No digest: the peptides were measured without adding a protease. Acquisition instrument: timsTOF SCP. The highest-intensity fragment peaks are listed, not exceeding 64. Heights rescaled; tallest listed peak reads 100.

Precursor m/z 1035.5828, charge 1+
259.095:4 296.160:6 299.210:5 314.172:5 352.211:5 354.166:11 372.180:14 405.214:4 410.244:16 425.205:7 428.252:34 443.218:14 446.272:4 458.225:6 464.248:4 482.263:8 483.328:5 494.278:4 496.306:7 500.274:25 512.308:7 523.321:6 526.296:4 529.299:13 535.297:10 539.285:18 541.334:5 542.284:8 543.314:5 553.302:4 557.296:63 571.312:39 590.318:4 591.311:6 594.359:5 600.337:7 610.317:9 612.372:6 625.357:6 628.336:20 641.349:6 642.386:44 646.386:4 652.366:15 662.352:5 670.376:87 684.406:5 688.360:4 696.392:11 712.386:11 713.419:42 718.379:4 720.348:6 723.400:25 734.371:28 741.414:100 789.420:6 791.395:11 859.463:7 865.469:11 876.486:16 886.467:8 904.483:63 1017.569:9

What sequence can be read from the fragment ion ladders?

Precursor m/z = 1035.5828, charge = 1+, neutral mass = 1034.576 Da.

Reading from the N-terminal end, the b series starts at a proton (1.007):
b? 299.210: +298.203 = a gap, not read here
b? 428.252: +129.042 = E
b? 557.296: +129.044 = E
b? 670.376: +113.080 = L/I
b? 741.414: +71.038 = A
b? 904.483: +163.069 = Y
Last b -> MH+ - H2O (whole peptide): 113.09 = L/I

Reading, N- to C-terminus: [298.203 Da]EELAYL (unresolved stretches are given as masses). Read L as L or I.

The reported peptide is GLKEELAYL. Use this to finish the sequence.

GLK accounts for the 298.203 gap (calc. 298.200).
The peptide's calculated mass is 1034.565 Da.

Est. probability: 99%
Interpreted peaks: internal EE 259.095, internal ELA-H2O 296.160, b3 299.210, internal ELA 314.172, internal EEL-H2O 354.166, internal EEL 372.180, b4-H2O 410.244, b4 428.252, internal EELA 443.218, internal LKEE 500.274, a5 529.299, b5-H2O 539.285, b5 557.296, y5-H2O 590.318, a6 642.386, b6-H2O 652.366, b6 670.376, a7 713.419, b7-H2O 723.400, b7 741.414, y7 865.469, a8 876.486, b8-H2O 886.467, b8 904.483, prec-H2O 1017.569